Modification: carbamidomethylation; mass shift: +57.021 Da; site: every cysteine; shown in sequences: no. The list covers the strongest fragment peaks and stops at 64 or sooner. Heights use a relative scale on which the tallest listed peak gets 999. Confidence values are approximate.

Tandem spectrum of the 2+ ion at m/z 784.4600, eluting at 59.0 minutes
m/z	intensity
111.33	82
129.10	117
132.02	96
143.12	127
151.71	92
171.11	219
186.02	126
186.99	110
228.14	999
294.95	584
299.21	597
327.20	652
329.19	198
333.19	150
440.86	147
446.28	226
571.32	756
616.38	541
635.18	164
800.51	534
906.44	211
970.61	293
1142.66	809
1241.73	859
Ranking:
#1 VAGVVGN[Deamidated]GLALGILSAR: 90%
Mods: deamidation on N7; Chemical formula: C69H122N20O21; Precursor mass error: -2.5 ppm; Share of listed intensity explained: 69%; Bonds covered: 9 of 16; From protein: Prostacyclin receptor (PTGIR, P43119)
Ions assigned: 143.12 = a_2, 171.11 = b_2, 228.14 = b_3, 299.21 = a_4, 327.20 = b_4, 333.19 = y_3, 446.28 = y_4, 616.38 = y_6, 800.51 = y_8, 970.61 = y_10, 1142.66 = y_12, 1241.73 = y_13

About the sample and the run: The biological material was derived from Homo sapiens. Fragmentation = HCD.